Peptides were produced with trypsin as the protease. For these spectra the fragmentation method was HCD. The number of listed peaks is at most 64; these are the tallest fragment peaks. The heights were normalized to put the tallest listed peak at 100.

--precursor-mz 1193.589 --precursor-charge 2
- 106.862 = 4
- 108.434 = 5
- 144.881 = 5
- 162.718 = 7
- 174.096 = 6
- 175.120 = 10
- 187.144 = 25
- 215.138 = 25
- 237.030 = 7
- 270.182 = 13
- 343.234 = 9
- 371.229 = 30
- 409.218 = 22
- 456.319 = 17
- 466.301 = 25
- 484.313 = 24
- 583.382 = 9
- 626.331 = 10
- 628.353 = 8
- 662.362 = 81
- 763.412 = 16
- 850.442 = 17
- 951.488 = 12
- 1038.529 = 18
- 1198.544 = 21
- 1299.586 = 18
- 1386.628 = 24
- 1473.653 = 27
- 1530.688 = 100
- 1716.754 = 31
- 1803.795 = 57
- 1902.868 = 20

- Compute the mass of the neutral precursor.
  Applying (m/z − 1.00728) × 2 yields 2385.163 Da.

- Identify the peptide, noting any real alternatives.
  1. TLVGIVSWGSSTC[Carbamidomethyl]STSTPGVYAR (99%)

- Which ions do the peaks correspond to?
  1530.688 -> y15+; 662.362 -> y6+; 1803.795 -> y17+; 1716.754 -> y16+; 371.229 -> b4+; 1473.653 -> y14+; 215.138 -> b2+; 466.301 -> b5-H2O+; 187.144 -> a2+; 1386.628 -> y13+; 484.313 -> b5+; 409.218 -> y3+; 1198.544 -> y11+; 1902.868 -> y18+; 1299.586 -> y12+; 1038.529 -> y10+; 456.319 -> a5+; 850.442 -> y8+; 763.412 -> y7+; 270.182 -> internal-LVG; 951.488 -> y9+; 175.120 -> y1+; 343.234 -> a4+; 583.382 -> b6+